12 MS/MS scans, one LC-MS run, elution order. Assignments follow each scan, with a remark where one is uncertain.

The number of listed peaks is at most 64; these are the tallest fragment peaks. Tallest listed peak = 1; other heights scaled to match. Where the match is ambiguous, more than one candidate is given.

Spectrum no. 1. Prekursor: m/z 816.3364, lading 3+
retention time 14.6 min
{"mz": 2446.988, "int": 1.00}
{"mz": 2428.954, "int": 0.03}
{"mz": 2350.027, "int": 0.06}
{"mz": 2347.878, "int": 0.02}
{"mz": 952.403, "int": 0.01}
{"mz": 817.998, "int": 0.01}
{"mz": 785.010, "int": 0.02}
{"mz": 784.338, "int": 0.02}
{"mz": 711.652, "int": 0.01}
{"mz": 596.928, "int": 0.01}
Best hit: RQRGS[Phospho]ETGSETHESDLAPS[Phospho]DK
Chance of being right: 10%
Alternative assignments: RQRGS[Phospho]ETGSETHES[Phospho]DLAPSDK - 5%; RQRGSETGS[Phospho]ETHES[Phospho]DLAPSDK - 5%; RQRGS[Phospho]ETGS[Phospho]ETHESDLAPSDK - 5%
Same sequence; the site is what is uncertain.
Fragment matches, assuming the first: 2446.988 p, 952.403 b8

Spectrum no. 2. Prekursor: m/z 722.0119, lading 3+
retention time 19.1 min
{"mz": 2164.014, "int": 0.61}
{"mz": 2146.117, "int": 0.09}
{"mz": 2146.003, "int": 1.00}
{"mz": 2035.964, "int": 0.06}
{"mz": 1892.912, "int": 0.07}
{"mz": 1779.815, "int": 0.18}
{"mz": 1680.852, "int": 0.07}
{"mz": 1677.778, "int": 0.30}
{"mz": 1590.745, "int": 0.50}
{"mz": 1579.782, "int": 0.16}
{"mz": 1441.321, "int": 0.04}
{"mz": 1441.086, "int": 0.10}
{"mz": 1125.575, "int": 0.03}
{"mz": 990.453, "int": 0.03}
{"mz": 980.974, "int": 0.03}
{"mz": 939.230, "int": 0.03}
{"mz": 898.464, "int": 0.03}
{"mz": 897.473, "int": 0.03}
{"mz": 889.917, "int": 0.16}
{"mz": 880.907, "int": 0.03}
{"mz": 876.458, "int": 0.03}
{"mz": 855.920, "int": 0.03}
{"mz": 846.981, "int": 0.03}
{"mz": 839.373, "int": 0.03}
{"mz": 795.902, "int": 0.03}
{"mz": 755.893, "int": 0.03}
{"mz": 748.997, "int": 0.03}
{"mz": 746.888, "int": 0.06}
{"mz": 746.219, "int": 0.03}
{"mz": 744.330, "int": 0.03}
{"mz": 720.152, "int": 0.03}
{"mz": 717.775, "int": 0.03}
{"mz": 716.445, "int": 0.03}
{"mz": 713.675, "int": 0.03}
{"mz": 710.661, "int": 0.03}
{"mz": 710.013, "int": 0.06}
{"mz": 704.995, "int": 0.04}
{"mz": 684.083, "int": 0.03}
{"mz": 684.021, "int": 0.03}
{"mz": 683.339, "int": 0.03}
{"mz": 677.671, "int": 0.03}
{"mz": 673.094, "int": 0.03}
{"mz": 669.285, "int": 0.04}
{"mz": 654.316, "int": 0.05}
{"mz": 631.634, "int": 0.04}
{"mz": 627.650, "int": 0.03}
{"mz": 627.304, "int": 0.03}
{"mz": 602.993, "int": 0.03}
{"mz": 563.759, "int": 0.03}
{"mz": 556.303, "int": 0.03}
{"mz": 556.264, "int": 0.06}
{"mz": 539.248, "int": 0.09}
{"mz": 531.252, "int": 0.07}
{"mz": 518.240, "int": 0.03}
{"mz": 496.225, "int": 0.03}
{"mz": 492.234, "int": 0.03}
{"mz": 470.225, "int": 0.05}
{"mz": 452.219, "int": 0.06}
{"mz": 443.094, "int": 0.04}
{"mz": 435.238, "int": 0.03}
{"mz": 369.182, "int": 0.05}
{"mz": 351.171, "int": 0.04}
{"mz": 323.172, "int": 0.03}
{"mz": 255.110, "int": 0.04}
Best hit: QGSITSPQANEQSVT[Phospho]PQRR
Chance of being right: 40%
Alternative assignments: QGSITSPQANEQS[Phospho]VTPQRR - 35%; QGSITS[Phospho]PQANEQSVTPQRR - 15%
Same sequence; the site is what is uncertain.
Fragment matches, assuming the first: 2164.014 p, 1590.745 y13, 1677.778 y14, 889.917 y15++, 1680.852 y15-H3PO4, 2035.964 y18, 746.888 y13-H3PO4++, 654.316 b7-NH3, 369.182 y5++, 470.225 b5-NH3, 255.110 b3-H2O, 880.907 y15-H2O++, 897.473 y16-H3PO4++, 980.974 y17-H2O++

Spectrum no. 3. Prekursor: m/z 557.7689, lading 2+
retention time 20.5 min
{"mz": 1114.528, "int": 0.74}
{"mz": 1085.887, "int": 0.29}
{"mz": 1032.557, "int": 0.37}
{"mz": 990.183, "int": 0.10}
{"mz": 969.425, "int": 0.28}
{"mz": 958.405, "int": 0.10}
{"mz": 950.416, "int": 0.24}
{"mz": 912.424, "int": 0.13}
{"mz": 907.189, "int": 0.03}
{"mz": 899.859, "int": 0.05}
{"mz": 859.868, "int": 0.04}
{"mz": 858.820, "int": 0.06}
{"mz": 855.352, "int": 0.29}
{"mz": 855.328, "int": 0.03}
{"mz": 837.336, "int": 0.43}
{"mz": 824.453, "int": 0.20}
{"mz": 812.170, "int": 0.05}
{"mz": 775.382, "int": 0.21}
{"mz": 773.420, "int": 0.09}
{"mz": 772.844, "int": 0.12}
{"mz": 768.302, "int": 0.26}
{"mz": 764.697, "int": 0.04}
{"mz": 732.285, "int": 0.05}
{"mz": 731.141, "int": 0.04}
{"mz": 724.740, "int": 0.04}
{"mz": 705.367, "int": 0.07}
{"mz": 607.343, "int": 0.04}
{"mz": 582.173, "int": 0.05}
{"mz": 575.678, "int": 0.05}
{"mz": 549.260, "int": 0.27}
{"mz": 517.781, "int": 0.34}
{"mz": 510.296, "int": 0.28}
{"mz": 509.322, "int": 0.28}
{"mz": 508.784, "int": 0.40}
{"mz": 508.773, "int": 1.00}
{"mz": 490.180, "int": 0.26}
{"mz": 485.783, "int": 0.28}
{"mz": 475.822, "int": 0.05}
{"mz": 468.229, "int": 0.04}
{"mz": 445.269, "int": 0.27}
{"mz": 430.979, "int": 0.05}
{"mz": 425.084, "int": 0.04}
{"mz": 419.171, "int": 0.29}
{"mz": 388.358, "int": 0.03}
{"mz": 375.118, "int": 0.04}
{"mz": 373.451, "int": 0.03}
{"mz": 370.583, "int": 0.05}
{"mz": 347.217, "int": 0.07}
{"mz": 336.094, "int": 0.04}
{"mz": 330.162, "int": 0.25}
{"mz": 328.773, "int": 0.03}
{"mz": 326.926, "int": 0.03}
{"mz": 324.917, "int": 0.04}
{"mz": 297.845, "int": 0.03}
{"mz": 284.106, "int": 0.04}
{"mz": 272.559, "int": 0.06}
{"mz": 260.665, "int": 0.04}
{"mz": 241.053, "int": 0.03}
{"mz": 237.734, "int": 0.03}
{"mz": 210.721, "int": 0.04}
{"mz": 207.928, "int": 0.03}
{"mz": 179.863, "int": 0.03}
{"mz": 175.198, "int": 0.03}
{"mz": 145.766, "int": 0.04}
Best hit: RS[Phospho]PSPYSLK
Chance of being right: 65%
Alternative assignments: RSPS[Phospho]PYSLK - 30%
Same sequence; the site is what is uncertain.
Fragment matches, assuming the first: 1114.528 p, 837.336 b7-H2O, 508.784 p-H3PO4++, 419.171 b7-H2O++, 510.296 y4, 549.260 p-NH3++, 768.302 b6, 490.180 b4-H2O, 950.416 b8-H2O, 773.420 y7-H2O, 607.343 y5, 855.328 b7

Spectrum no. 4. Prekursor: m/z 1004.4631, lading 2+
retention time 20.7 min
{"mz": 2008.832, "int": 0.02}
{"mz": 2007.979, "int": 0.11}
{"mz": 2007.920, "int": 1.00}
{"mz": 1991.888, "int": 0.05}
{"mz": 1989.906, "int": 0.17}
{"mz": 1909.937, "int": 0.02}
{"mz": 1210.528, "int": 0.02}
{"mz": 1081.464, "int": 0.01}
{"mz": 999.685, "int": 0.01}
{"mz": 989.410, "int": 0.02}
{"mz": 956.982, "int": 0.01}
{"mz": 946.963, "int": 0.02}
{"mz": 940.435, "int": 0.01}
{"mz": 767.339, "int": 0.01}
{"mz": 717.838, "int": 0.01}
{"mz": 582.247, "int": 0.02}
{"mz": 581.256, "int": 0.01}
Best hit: QGSITSPQANEQSVT[Phospho]PQR
Chance of being right: 40%
Alternative assignments: QGSITSPQANEQS[Phospho]VTPQR - 15%
Same sequence; the site is what is uncertain.
Fragment matches, assuming the first: 2007.920 p, 767.339 y6, 940.435 y17++

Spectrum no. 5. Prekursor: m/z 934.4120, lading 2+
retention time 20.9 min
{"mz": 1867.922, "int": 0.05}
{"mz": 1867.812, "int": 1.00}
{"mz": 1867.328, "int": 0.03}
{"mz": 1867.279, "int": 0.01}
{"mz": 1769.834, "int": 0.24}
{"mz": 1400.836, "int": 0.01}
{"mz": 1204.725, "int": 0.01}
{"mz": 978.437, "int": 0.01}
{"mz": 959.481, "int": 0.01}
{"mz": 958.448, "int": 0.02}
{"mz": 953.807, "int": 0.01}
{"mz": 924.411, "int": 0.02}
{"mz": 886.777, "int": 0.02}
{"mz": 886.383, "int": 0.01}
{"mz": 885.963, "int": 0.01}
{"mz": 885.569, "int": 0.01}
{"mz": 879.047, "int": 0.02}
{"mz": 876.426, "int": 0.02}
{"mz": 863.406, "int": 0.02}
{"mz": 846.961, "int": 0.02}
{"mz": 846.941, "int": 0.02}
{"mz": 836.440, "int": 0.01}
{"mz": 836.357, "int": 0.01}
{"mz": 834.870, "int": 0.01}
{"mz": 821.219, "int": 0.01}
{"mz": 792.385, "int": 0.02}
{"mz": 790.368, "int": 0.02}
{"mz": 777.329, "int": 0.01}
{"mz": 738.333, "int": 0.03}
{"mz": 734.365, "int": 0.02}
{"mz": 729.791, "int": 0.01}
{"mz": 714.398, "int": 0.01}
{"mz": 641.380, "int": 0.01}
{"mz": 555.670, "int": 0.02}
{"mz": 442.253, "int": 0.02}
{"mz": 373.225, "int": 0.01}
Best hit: AGAPLGRS[Phospho]PAPDSAS[Phospho]PTR
Chance of being right: 75%
Alternative assignments: AGAPLGRS[Phospho]PAPDS[Phospho]ASPTR - 10%
Same sequence; the site is what is uncertain.
Fragment matches, assuming the first: 958.448 b10, 790.368 b8, 442.253 y4-H3PO4, 834.870 y15++, 777.329 y14-H2O++, 729.791 y13++, 373.225 y3

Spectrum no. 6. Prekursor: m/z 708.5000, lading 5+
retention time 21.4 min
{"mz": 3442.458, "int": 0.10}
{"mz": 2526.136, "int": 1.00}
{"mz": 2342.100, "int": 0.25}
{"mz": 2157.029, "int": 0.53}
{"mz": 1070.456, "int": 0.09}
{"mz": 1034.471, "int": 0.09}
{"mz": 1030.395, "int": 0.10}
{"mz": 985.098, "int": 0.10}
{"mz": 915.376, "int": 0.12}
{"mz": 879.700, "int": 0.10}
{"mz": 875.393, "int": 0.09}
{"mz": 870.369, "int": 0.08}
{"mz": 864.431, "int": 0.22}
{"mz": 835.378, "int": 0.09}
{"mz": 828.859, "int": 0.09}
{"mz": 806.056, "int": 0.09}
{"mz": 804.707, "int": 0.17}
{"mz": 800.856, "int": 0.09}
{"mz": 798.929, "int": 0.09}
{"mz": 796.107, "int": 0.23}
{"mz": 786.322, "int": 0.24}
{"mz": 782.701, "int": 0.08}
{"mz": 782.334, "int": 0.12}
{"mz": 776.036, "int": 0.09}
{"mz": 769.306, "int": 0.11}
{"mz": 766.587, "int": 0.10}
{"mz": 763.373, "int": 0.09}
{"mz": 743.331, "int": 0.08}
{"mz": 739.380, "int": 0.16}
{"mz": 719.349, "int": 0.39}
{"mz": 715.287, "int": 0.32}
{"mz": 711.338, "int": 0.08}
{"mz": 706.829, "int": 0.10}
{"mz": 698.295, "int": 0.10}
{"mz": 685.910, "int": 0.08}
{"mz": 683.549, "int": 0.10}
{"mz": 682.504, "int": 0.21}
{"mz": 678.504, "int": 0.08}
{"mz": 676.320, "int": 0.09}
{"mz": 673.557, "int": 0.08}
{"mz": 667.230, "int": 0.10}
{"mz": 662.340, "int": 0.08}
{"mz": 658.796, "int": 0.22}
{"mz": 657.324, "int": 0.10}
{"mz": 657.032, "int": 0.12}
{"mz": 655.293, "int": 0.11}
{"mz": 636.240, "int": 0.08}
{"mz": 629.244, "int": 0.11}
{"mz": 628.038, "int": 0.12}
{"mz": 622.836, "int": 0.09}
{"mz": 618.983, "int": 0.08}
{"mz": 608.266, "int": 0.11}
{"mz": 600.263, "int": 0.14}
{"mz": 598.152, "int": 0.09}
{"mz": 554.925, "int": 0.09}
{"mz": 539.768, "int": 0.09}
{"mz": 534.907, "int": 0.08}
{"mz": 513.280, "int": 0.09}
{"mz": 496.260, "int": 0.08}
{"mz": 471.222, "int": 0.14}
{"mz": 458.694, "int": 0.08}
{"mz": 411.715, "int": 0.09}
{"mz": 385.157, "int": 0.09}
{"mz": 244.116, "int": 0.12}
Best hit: NQVEEDAEDS[Phospho]GEADDEEKPEIHKPGQNSFSK
Chance of being right: 90%
Precursor mass error: -1.6 ppm | Backbone bonds with an ion: 12 of 30 | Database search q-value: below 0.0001 | Order not fixed by the main ion series: N1-E4, G11-E12, A13-D14, K18-K23, P24-K31
Fragment matches: 2526.136 y23-H3PO4, 719.349 y19+++, 715.287 b6, 2342.100 y21, 786.322 b7, 864.431 y8, 471.222 b4, 600.263 b5, 915.376 b8, 769.306 b7-NH3, 657.324 y17+++, 1030.395 b9, 875.393 y23+++, 798.929 y14++, 1034.471 y18-NH3++, 618.983 y16+++

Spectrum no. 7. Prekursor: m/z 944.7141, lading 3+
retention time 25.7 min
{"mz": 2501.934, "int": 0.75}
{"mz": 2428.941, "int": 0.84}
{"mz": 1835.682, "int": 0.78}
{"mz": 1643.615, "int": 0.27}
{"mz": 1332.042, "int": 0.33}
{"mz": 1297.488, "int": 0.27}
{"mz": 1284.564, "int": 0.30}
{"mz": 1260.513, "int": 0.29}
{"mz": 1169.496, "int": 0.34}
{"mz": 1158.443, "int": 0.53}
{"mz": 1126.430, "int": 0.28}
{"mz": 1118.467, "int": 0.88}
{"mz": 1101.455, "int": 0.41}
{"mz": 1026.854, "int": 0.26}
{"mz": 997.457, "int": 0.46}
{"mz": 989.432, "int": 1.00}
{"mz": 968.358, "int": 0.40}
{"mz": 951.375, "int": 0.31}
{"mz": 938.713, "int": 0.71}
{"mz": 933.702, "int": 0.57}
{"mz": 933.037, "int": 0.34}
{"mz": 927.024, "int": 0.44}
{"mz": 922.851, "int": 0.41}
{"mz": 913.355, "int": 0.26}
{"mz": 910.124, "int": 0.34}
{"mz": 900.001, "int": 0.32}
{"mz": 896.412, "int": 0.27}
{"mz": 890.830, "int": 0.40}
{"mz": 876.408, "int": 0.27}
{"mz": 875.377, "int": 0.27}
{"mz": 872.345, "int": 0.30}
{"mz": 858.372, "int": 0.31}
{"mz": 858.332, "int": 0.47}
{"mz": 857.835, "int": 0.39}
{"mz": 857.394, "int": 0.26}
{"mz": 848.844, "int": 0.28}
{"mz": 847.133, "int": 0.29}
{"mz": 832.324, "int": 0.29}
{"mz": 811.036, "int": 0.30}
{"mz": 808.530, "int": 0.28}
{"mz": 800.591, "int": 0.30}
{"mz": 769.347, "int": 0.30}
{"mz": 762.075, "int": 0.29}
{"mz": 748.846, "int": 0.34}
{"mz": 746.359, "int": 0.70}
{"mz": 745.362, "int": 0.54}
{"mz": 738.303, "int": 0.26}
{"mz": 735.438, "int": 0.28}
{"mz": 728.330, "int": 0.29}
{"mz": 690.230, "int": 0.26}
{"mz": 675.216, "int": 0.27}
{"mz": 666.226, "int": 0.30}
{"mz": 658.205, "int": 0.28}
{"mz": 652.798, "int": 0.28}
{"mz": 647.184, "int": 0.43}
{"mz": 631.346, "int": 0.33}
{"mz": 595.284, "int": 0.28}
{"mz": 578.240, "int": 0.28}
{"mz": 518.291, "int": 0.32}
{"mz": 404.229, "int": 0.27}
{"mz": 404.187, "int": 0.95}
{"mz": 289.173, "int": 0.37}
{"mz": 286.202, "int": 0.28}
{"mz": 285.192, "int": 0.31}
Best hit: VAAAPDEDLDGDDEDDAEDENNIDNR
Chance of being right: 90%
Precursor mass error: +2.8 ppm | Backbone bonds with an ion: 8 of 25 | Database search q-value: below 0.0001 | Order not fixed by the main ion series: V1-D8, L9-D10, G11-D12, D13-D16, D19-E20, N21-I23, D24-R26
Fragment matches: 989.432 y8, 404.187 y3, 1118.467 y9, 2428.941 b23, 1835.682 y16, 2501.934 y22-H2O, 938.713 p-H2O+++, 745.362 y6, 997.457 b10, 1101.455 y9-NH3, 1169.496 b12, 769.347 b8, 728.330 y6-NH3, 832.324 y14++, 1643.615 b16

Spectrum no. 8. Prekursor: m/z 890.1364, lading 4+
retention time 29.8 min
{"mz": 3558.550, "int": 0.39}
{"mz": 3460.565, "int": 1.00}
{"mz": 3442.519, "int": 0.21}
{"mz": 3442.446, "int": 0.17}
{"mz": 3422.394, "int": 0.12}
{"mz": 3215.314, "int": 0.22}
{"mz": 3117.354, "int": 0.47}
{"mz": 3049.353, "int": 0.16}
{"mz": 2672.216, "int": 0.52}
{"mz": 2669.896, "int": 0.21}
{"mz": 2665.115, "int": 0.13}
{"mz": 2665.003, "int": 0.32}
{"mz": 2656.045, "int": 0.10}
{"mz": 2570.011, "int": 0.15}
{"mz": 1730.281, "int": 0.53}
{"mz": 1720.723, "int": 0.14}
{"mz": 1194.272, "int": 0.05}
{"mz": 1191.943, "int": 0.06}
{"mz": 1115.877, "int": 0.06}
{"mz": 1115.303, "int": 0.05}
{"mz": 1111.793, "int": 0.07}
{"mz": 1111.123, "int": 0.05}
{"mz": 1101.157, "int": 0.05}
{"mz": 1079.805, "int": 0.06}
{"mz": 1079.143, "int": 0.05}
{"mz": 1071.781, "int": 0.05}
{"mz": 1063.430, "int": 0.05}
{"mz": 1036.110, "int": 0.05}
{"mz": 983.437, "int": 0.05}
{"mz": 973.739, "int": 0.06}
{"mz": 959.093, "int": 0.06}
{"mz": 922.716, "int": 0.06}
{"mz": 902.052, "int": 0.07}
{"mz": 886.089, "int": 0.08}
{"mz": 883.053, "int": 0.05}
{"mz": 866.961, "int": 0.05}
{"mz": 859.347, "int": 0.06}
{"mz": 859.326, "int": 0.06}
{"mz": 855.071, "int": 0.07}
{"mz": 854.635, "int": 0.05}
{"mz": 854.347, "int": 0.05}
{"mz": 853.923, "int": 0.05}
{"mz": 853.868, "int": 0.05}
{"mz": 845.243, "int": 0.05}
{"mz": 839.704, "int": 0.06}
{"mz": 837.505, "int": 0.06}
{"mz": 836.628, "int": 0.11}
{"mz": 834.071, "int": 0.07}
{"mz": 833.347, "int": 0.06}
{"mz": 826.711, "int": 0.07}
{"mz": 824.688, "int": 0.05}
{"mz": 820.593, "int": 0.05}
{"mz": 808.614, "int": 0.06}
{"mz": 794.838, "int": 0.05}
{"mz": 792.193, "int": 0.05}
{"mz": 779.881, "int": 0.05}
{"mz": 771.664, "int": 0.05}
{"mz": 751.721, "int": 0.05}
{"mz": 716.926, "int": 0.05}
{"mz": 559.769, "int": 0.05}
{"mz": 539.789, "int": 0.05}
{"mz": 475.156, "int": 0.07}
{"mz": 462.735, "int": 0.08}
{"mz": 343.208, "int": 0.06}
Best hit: LLGPAPEDDGGHNDHSQPQASQDQDSHTLS[Phospho]PQV
Chance of being right: 50%
Alternative assignments: LLGPAPEDDGGHNDHSQPQASQDQDS[Phospho]HTLSPQV - 5%
Same sequence; the site is what is uncertain.
Fragment matches, assuming the first: 3117.354 b30-H3PO4, 3215.314 b30, 1720.723 y15, 3422.394 b32-H2O, 1111.123 y31+++, 983.437 b19++, 1063.430 y9

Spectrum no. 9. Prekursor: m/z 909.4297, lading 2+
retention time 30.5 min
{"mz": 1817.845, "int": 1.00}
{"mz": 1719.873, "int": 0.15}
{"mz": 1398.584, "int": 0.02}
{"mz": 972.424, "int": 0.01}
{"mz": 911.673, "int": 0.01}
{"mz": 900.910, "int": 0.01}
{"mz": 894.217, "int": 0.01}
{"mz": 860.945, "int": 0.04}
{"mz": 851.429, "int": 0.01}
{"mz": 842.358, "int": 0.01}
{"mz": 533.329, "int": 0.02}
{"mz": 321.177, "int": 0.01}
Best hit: RVNSS[Phospho]AFQEADIVSSK
Chance of being right: 45%
Alternative assignments: RVNS[Phospho]SAFQEADIVSSK - 45%
Same sequence; the site is what is uncertain.
Fragment matches, assuming the first: 1817.845 p, 533.329 y5, 1398.584 b12, 321.177 y3, 842.358 b7, 900.910 p-NH3++

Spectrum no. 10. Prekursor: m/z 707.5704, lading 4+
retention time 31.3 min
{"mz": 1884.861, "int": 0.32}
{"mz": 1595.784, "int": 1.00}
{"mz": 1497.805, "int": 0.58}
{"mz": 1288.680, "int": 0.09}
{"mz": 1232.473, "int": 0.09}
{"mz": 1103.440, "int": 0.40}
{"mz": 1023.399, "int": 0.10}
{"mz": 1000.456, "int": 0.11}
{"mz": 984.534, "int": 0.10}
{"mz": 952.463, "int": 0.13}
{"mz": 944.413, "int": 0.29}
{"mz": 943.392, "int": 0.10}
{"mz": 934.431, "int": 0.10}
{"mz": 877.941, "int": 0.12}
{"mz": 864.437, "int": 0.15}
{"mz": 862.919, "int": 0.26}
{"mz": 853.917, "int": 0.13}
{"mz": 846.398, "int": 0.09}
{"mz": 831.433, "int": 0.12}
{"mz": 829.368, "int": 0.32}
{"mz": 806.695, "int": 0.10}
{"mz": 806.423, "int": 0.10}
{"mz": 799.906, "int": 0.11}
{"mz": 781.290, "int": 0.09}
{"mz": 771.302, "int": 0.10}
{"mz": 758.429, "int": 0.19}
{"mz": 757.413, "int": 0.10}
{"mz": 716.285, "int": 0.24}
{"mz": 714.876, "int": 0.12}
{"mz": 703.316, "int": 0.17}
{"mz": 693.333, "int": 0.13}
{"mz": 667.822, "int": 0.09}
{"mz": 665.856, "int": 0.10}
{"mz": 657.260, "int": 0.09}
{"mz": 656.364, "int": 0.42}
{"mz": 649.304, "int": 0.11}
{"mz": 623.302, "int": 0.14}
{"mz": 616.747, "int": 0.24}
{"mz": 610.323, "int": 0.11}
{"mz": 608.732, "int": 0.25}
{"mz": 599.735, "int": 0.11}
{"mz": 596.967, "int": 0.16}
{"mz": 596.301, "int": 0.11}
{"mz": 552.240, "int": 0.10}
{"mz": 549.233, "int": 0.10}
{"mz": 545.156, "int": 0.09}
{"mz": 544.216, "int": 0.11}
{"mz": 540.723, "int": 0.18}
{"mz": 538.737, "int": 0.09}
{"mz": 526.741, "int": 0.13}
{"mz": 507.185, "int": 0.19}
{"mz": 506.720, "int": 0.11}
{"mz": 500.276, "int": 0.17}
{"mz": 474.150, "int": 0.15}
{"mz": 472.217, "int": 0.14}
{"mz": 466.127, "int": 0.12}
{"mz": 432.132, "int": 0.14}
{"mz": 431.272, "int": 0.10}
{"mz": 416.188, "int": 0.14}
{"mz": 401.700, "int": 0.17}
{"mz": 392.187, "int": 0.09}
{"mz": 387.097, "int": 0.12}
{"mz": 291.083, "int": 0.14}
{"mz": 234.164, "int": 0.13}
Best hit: NKQDDDLNC[Carbamidomethyl]EPLS[Phospho]PHNITPEPVSK
Chance of being right: 90%
Precursor mass error: -0.2 ppm | Backbone bonds with an ion: 9 of 23 | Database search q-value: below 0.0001 | Order not fixed by the main ion series: N1-D6, P11-L12, S13-H15, N16-I17, P19-K24
Fragment matches: 1595.784 y14, 1497.805 y14-H3PO4, 656.364 y6, 1103.440 b9, 829.368 b7, 1884.861 y16, 862.919 y15++, 616.747 b10++, 716.285 b6, 507.185 internal-EPLS[Phospho], 703.316 p-NH3++++, 474.150 internal-QDDD, 472.217 b8++, 853.917 y15-H2O++, 693.333 y12++, 757.413 y7, 984.534 y9, 934.431 y16-NH3++, 1232.473 b10

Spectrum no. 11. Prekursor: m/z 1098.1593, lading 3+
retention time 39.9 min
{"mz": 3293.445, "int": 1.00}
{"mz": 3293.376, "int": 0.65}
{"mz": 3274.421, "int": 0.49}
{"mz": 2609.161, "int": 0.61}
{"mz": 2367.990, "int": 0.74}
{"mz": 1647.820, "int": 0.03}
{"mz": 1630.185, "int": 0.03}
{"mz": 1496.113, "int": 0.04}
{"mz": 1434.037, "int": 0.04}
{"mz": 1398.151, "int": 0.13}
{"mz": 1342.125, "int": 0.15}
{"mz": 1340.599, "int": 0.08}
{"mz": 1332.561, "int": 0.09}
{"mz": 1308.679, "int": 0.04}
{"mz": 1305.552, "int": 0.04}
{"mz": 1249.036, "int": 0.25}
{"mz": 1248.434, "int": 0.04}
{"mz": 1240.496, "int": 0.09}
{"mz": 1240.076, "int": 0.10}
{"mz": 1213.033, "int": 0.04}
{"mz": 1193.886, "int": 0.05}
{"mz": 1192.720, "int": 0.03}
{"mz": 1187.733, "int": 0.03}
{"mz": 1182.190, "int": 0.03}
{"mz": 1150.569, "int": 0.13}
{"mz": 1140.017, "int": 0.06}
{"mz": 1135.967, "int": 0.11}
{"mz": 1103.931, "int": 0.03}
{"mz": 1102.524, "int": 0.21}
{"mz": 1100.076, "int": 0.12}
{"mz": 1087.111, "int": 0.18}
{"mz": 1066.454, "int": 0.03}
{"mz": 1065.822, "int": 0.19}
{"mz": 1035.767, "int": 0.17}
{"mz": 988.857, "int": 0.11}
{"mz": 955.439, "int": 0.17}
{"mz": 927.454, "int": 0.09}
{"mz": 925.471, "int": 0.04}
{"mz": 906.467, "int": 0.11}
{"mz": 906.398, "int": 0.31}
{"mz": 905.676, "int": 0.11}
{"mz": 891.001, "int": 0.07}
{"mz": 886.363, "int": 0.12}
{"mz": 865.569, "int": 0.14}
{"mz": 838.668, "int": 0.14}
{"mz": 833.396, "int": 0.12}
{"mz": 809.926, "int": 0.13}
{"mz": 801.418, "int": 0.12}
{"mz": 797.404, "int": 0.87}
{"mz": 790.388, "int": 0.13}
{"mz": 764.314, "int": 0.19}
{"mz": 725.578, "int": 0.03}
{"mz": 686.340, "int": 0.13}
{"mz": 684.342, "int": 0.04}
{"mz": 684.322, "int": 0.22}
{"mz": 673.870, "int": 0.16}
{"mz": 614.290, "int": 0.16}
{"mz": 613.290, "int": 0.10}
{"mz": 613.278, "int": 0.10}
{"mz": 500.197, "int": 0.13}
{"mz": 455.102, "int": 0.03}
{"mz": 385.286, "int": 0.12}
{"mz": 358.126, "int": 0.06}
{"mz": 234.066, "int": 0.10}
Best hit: [Acetyl]-ADEAALALQPGGSPSAAGADREAAS[Phospho]S[Phospho]PAGEPLR
Chance of being right: 65%
Alternative assignments: [Acetyl]-ADEAALALQPGGS[Phospho]PSAAGADREAASS[Phospho]PAGEPLR - 20%; [Acetyl]-ADEAALALQPGGSPS[Phospho]AAGADREAASS[Phospho]PAGEPLR - 5%
Same sequence; the site is what is uncertain.
Fragment matches, assuming the first: 797.404 b8, 2367.990 y24, 2609.161 y26, 906.398 y8, 684.322 b7, 500.197 b5, 1135.967 y23++, 613.278 b6, 1340.599 y27++, 358.126 b3, 925.471 b9

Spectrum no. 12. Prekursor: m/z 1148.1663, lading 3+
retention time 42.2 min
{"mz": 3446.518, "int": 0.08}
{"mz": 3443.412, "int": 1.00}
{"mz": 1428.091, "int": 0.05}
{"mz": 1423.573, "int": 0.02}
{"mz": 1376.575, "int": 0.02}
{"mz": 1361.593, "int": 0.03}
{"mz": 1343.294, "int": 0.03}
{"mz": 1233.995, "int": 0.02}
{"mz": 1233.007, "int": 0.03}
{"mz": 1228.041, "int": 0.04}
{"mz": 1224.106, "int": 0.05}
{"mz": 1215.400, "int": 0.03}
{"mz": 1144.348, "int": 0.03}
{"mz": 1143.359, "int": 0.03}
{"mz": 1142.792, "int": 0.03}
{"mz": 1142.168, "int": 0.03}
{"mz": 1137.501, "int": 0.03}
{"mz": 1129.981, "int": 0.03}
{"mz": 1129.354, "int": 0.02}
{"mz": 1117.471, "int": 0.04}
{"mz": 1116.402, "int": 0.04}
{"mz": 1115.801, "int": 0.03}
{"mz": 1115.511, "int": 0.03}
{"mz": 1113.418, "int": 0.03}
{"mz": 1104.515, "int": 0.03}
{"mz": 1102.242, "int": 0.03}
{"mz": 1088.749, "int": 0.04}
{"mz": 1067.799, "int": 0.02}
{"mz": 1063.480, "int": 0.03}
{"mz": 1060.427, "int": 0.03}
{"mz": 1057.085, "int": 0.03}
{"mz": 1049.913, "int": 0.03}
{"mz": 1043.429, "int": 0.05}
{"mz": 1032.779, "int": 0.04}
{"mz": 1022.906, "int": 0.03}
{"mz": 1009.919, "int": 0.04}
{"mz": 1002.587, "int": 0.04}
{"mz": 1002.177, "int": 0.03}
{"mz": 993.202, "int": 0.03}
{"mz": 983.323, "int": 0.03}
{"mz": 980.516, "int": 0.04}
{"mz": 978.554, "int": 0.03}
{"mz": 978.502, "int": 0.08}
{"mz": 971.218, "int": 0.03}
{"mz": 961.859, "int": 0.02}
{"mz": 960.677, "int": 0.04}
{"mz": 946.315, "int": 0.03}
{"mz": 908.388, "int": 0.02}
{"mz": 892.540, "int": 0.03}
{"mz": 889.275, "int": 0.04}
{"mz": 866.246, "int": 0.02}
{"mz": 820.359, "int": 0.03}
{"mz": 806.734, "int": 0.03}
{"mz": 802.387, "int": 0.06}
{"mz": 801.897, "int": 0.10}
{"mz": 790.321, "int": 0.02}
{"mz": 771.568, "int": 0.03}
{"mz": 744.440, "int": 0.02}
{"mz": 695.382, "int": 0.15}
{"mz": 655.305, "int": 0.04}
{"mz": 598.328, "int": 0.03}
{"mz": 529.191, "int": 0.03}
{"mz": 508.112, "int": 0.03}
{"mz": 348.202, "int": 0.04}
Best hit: DPDSNPY[Phospho]SLLDTSEPEPPVDSEPGEPPPASAR
Chance of being right: 35%
Alternative assignments: DPDSNPYS[Phospho]LLDTSEPEPPVDSEPGEPPPASAR - 10%; DPDSNPYSLLDTS[Phospho]EPEPPVDSEPGEPPPASAR - 10%
Same sequence; the site is what is uncertain.
Fragment matches, assuming the first: 695.382 y7, 801.897 y16++, 978.502 y10, 348.202 y7++, 655.305 y13++, 1142.168 p-H2O+++, 529.191 b5, 1115.511 p-H3PO4+++, 598.328 y6

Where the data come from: Biological source: Homo sapiens. The sample: strain: HEK293T; material: cell lysate; extract: TiO2 phosphopeptide enrichment; genotype: GFP only (control). Enzyme: trypsin.